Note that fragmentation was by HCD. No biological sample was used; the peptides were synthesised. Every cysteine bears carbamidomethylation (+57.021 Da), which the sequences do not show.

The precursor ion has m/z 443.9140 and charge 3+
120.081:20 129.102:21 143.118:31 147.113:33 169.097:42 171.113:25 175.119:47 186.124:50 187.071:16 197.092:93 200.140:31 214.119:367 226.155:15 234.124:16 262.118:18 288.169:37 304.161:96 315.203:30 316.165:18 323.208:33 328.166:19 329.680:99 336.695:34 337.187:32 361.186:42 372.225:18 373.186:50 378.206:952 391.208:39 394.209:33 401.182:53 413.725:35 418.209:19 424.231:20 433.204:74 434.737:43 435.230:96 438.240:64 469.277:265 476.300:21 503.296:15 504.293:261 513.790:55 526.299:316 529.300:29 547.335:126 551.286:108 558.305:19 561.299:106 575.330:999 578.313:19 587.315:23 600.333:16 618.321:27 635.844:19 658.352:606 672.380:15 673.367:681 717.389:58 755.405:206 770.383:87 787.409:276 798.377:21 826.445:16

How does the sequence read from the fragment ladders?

The uncharged mass of the precursor at m/z 443.9140 (3+) is 1328.720 Da.

Take water plus a proton (19.018) as the start and read the y series from the C-terminus:
y1 175.119: +156.101 = R
y2 304.161: +129.042 = E
y3 433.204: +129.043 = E
y4 561.299: +128.095 = K
y5 658.352: +97.053 = P
y6 755.405: +97.053 = P
y7 826.445: +71.040 = A
MH+ minus the last y ion: 503.28 = a gap, not read here

b ions read from the N-terminal end; the starting point is a proton (1.007):
b 391.208: +390.201 = a gap, not read here
b 504.293: +113.085 = L/I
b 575.330: +71.037 = A
b 672.380: +97.050 = P

Reading, N- to C-terminus: [390.201]LAPPKEER (unresolved stretches are given as masses). Any L could be I.

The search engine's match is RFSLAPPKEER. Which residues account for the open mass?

- RFS: calculated 390.202, observed 390.201
Peptide mass: 1328.720 Da (calculated).

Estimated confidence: 99%
Ion assignments:
  120.081 imm(F)
  169.097 int AP
  175.119 y_1
  226.155 int PK
  288.169 b_5++
  304.161 y_2
  323.208 int PPK
  329.680 y_5++
  336.695 b_6++
  378.206 y_6++
  391.208 b_3
  413.725 y_7++
  433.204 y_3
  438.240 prec-NH3+++
  476.300 a_4
  504.293 b_4
  513.790 b_9++
  547.335 a_5
  558.305 b_5-NH3
  561.299 y_4
  575.330 b_5
  578.313 b_10++
  587.315 y_10++
  658.352 y_5
  672.380 b_6
  755.405 y_6
  826.445 y_7